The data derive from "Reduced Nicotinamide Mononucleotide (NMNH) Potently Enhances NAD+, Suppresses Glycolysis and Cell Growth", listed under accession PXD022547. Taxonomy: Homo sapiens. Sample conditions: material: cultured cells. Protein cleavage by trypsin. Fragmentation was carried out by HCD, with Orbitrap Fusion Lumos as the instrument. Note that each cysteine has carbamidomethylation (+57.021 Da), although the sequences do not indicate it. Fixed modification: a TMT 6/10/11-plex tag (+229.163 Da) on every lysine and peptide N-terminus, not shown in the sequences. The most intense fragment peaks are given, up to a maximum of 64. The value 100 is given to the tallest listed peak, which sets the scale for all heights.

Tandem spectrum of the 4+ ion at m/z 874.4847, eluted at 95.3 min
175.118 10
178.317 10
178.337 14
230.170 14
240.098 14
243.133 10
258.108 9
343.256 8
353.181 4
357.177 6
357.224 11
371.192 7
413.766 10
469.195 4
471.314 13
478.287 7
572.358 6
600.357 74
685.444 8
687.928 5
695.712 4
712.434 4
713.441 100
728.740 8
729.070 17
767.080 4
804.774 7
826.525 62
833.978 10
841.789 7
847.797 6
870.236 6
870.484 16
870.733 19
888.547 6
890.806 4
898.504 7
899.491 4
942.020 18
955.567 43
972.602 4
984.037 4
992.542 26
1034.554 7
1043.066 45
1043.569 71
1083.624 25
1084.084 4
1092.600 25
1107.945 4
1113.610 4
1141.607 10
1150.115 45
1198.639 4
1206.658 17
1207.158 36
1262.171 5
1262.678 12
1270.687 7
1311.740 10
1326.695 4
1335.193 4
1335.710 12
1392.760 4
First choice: IQEIIEQLDVTTSEYEKEKLNER (0.99)
Calculated mass: 3493.9124 Da
Precursor error: -0.8 ppm
Explained intensity: 88%
Bond coverage: 17 of 22
Protein: 60 kDa heat shock protein, mitochondrial (HSPD1, P10809)
Protein positions: 371-393
Species: Homo sapiens
Residues the ladder does not order: Y15-E16, K17-E18, K19-E22
Peak labels:
175.118 10 y_1
178.317 10 none
178.337 14 none
230.170 14 cleaved tag
240.098 14 internal QE-H2O
243.133 10 internal EI
258.108 9 internal QE
343.256 8 b_1
353.181 4 internal QEI-H2O
357.177 6 internal QLD
357.224 11 none
371.192 7 internal QEI
413.766 10 none
469.195 4 none
471.314 13 b_2
478.287 7 none
572.358 6 a_3
600.357 74 b_3
685.444 8 a_4
687.928 5 y_7 2+
695.712 4 y_13 3+
712.434 4 none
713.441 100 b_4
728.740 8 y_14 3+
729.070 17 y_14 3+ isotope
767.080 4 y_15 3+
804.774 7 y_16 3+
826.525 62 b_5
833.978 10 y_9 2+
841.789 7 none
847.797 6 none
870.236 6 precursor-NH3 4+
870.484 16 precursor-NH3 4+ isotope
870.733 19 precursor-NH3 4+ 2nd isotope
888.547 6 y_5
890.806 4 none
898.504 7 y_10 2+
899.491 4 none
942.020 18 y_11 2+
955.567 43 b_6
972.602 4 none
984.037 4 y_12-NH3 2+
992.542 26 y_12 2+
1034.554 7 y_13-NH3 2+
1043.066 45 y_13 2+
1043.569 71 y_13 2+ isotope
1083.624 25 b_7
1084.084 4 y_14-NH3 2+
1092.600 25 y_14 2+
1107.945 4 none
1113.610 4 none
1141.607 10 y_15-NH3 2+
1150.115 45 y_15 2+
1198.639 4 none
1206.658 17 y_16 2+
1207.158 36 y_16 2+ isotope
1262.171 5 y_17-NH3 2+
1262.678 12 y_17-NH3 2+ isotope
1270.687 7 y_17 2+
1311.740 10 b_9
1326.695 4 y_18-NH3 2+
1335.193 4 none
1335.710 12 none
1392.760 4 none